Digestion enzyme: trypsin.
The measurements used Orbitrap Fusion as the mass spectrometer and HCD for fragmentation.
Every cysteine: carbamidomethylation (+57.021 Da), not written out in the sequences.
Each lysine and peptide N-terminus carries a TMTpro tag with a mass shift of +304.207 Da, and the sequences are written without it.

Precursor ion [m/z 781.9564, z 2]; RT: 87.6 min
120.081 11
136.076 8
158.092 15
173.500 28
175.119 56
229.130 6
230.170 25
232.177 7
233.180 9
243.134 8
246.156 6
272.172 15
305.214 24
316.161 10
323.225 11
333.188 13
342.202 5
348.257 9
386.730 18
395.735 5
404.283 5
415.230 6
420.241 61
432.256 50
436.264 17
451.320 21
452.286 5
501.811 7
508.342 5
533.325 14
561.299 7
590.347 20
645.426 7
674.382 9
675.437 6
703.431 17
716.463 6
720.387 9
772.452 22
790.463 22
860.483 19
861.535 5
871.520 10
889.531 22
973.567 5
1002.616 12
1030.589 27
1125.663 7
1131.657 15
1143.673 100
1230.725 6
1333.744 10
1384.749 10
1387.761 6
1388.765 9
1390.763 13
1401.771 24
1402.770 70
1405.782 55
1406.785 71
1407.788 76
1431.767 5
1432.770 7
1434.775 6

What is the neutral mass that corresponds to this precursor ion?
The neutral mass is 1561.898 Da, from (m/z − 1.00728) × 2.

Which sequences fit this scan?
#1 DLGLSVLEVSAR, 0.99

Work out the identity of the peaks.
{"158.092": "y1-NH3", "175.119": "y1", "229.130": "y2-NH3", "243.134": "internal LE", "246.156": "y2", "305.214": "intact tag", "316.161": "y3-NH3", "333.188": "y3", "342.202": "internal VLE", "415.230": "y4-NH3", "420.241": "b1", "432.256": "y4", "533.325": "b2", "561.299": "y5", "590.347": "b3", "674.382": "y6", "675.437": "a4", "703.431": "b4", "772.452": "b5-H2O", "790.463": "b5", "860.483": "y8", "861.535": "a6", "871.520": "b6-H2O", "889.531": "b6", "973.567": "y9", "1002.616": "b7", "1030.589": "y10", "1125.663": "y11-H2O", "1131.657": "b8", "1143.673": "y11", "1230.725": "b9"}

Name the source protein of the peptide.
Protocadherin gamma subfamily B, 7 (Pcdhgb7, A0A9K3Y786), residues 53 to 64 (not unique: other genes encoding it, 1).

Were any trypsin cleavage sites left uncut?
No missed cleavages.

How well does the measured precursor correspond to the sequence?
The error is -1.1 ppm relative to the theoretical m/z of 781.9573.

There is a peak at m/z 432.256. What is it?
The signal at m/z 432.256 is annotated y4: the last 4 residues (VSAR), charge 1+.